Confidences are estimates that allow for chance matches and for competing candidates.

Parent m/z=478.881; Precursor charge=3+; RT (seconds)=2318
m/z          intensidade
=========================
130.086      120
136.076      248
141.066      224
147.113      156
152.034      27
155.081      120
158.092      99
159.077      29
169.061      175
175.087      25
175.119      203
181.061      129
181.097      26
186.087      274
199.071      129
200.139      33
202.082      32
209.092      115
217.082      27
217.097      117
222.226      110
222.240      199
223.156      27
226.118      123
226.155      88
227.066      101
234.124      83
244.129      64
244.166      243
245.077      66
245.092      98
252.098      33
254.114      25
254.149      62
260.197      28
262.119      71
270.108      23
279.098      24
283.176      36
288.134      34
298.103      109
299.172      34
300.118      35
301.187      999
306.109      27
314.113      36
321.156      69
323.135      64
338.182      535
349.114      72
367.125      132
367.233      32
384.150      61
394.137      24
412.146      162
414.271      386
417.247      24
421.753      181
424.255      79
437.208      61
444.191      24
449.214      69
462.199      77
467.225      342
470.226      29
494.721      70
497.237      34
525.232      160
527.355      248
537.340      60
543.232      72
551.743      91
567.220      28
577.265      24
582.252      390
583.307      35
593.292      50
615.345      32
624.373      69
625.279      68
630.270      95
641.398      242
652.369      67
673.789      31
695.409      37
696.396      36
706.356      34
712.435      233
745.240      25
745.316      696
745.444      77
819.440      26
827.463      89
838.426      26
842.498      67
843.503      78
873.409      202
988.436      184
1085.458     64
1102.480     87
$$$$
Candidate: ANFNDKYDEYR [99%]
Modifications: none | Formula: C63H87N17O22 | Intensity explained: 36% | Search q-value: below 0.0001 | Neutral mass: 1433.621 Da | Residues whose order the peaks leave open: A1-N2
Explained peaks: 136.076 (imm Y), 158.092 (a_2), 169.061 (b_2-17), 175.119 (y_1), 186.087 (b_2), 321.156 (y_2-17), 338.182 (y_2), 437.208 (y_6^2), 449.214 (y_3-18), 467.225 (y_3), 494.721 (y_7^2), 543.232 (y_8-17^2), 551.743 (y_8^2), 582.252 (y_4), 625.279 (y_9^2), 673.789 (y_10-17^2), 745.316 (y_5), 873.409 (y_6), 988.436 (y_7), 1085.458 (y_8-17), 1102.480 (y_8)
Likely co-fragmented peptide: EDANIIGPK (2+, m/z 478.76): 147.113 (y_1), 244.166 (y_2), 245.077 (b_2), 301.187 (y_3), 414.271 (y_4), 527.355 (y_5), 641.398 (y_6), 712.435 (y_7), 827.463 (y_8)

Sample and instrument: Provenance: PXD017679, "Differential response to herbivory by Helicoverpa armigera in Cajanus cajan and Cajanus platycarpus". The sample was sourced from Cajanus cajan. The sample was digested using trypsin. Spectra from Q Exactive HF.